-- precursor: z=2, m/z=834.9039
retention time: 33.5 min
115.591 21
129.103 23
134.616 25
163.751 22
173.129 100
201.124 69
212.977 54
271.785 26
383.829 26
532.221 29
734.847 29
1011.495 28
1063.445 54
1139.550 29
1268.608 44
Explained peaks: 173.13 a2; 201.12 b2; 1268.61 y10; 734.85 y12^2+; 1139.55 y9; 1011.50 y8; 129.10 y1-H2O
Call: SIAEEQYSDLEKEK (prob. 90%)
Share of listed intensity explained: 56%; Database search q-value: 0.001; From protein: Rho-associated protein kinase 2 (ROCK2, Q28021); Organism: Bos taurus; Measured neutral mass: 1667.793 Da; Order taken from the database: S1-I2, A3-E4, Y7-K14

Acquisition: The biological material was derived from Bos taurus. Sample details: strain: German Holstein; material: kidney cortex and medulla; medium: total mixed ration, 15% crude protein. The proteins had been digested by trypsin. The experiment used Q Exactive HF as its mass spectrometer.